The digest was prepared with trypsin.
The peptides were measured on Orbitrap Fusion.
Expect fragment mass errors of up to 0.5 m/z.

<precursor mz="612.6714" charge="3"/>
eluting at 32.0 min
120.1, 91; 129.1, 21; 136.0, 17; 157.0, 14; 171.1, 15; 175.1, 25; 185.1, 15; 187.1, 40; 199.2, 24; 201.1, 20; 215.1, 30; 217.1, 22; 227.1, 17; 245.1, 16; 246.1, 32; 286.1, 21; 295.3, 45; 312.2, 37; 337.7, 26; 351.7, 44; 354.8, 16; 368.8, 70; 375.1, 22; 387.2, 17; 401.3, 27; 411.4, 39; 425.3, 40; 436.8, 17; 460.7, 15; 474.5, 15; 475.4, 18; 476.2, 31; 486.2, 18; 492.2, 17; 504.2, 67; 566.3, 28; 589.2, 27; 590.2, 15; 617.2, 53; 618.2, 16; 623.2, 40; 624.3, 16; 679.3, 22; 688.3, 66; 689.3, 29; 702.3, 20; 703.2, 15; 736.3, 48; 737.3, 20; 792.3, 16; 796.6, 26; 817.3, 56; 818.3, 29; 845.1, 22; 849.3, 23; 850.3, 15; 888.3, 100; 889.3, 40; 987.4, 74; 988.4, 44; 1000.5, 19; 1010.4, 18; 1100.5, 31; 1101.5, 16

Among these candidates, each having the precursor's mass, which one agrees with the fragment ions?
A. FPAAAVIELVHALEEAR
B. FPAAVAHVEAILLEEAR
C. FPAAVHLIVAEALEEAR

The answer is C, FPAAVHLIVAEALEEAR.

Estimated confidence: 99%
Fragment ions:
- 888.3: y8
- 120.1: imm(F)
- 987.4: y9
- 368.8: b7++
- 504.2: y4
- 688.3: y6
- 817.3: y7
- 617.2: y5
- 736.3: b7
- 988.4: y9 M+1
- 425.3: b8++
- 889.3: y8 M+1
- 623.2: b6
- 312.2: b6++
- 246.1: y2
- 1100.5: y10
- 818.3: y7 M+1
- 689.3: y6 M+1
- 796.6: y15++
- 175.1: y1
- 849.3: b8
- 375.1: y3
- 845.1: y16++
- 217.1: a2
- 737.3: b7 M+1
- 486.2: b5
- 227.1: b2-H2O
- 387.2: b4
- 245.1: b2
- 618.2: y5 M+1
- 1101.5: y10 M+1
- 624.3: b6 M+1
- 850.3: b8 M+1
- 157.0: y1-H2O